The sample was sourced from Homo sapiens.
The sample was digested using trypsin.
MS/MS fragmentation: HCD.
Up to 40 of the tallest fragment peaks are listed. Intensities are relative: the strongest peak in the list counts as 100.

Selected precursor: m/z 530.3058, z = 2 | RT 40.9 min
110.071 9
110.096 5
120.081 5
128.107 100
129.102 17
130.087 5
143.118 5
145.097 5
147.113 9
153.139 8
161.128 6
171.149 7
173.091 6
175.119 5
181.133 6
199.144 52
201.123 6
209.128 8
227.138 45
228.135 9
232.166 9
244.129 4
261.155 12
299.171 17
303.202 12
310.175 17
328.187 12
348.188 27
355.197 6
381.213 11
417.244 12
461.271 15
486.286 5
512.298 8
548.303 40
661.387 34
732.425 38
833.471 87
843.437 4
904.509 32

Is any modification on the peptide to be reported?
Yes. What should be reported: acetylation on the N-terminus.

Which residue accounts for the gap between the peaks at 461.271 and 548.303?
The spacing comes out at 87.032. That corresponds to serine (S), residue mass 87.032.

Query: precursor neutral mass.
1058.597 Da = 2 × (m/z − 1.00728).

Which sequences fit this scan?
(+42.01)-LATALSLSNK
Estimated confidence: confident

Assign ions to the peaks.
147.113 y1+
261.155 y2+
348.188 y3+
461.271 y4+
548.303 y5+
661.387 y6+
732.425 y7+
833.471 y8+
417.244 y8++
904.509 y9+
227.138 b2+
328.187 b3+
129.102 y1-H2O+
130.087 y1-NH3+
244.129 y2-NH3+
209.128 b2-H2O+
310.175 b3-H2O+
381.213 b4-H2O+
128.107 a1+
199.144 a2+
145.097 int AT-CO
173.091 int AT
201.123 int LS

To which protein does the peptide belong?
Apolipoprotein B-100 (APOB, P04114), residues 3395 to 3404.

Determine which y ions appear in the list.
y1, y2, y3, y4, y5, y6, y7, y8 and y9.